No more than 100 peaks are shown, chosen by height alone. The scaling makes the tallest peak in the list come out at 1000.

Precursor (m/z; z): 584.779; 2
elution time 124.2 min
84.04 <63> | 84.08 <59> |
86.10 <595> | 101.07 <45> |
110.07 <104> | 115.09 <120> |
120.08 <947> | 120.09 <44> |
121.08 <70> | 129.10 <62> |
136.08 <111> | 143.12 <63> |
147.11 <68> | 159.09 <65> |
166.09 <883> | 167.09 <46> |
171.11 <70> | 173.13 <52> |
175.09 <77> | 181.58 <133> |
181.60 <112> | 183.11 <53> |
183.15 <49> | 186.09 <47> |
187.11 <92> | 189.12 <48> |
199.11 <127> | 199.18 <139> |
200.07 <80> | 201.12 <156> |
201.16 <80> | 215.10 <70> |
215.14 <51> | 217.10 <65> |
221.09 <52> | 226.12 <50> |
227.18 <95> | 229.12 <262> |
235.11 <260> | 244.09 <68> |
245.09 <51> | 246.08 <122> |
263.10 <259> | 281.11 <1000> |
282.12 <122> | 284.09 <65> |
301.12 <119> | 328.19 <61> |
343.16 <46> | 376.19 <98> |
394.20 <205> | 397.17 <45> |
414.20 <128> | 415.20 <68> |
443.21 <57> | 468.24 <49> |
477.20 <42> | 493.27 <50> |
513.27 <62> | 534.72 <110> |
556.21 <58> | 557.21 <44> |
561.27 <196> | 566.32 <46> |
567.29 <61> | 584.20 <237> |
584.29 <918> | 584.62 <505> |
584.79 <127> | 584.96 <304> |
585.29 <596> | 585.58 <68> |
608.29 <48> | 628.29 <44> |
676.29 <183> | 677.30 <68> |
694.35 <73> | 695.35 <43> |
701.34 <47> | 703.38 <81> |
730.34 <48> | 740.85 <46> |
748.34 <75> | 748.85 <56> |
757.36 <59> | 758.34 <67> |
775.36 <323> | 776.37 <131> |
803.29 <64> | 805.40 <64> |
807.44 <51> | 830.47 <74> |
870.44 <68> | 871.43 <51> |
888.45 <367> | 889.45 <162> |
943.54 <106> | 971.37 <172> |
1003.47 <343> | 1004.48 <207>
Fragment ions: 166.09 = y1+, 281.11 = y2+, 394.20 = y3+, 493.27 = y4+, 608.29 = y5+, 263.10 = b2+, 376.19 = b3+, 561.27 = b5+, 676.29 = b6+, 775.36 = b7+, 888.45 = b8+, 1003.47 = b9+, 757.36 = b7-H2O+, 758.34 = b7-NH3+, 870.44 = b8-H2O+, 235.11 = a2+, 143.12 = int LG-CO, 171.11 = int LG, 186.09 = int GQ, 187.11 = int DV-CO, 201.12 = int DL-CO, 215.10 = int DV, 229.12 = int DL, 244.09 = int QD, 301.12 = int GQD, 328.19 = int DVI, 343.16 = int QDV, 414.20 = int DLGQ, 443.21 = int DVID, 84.04 = immonium Q-NH3, 86.10 = immonium L/I, 101.07 = immonium Q, 120.08 = immonium F, 121.08 = immonium F M+1, 167.09 = y1+ M+1, 282.12 = y2+ M+1, 415.20 = int DLGQ M+1, 677.30 = b6+ M+1, 776.37 = b7+ M+1, 889.45 = b8+ M+1, 1004.48 = b9+ M+1
Peptide call: FDLGQDVIDF - 99%
Modifications: none
Molecular formula: C54H77N11O18
Explained intensity: 56%
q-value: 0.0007
Observed mass: 1167.543 Da
Peptide ends: one end was not made by the enzyme
Residues the ladder does not order: F1-D2, G4-Q5

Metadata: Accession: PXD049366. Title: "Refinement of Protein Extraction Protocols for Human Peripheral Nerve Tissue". The sample was sourced from Homo sapiens. The sample: material: sural nerve tissue, fresh frozen; extract: RIPA buffer then 8 M urea, Bullet Blender; dose: 4700 µg tissue. The digest was prepared with trypsin. Instrument: Orbitrap Eclipse; fragmentation: HCD.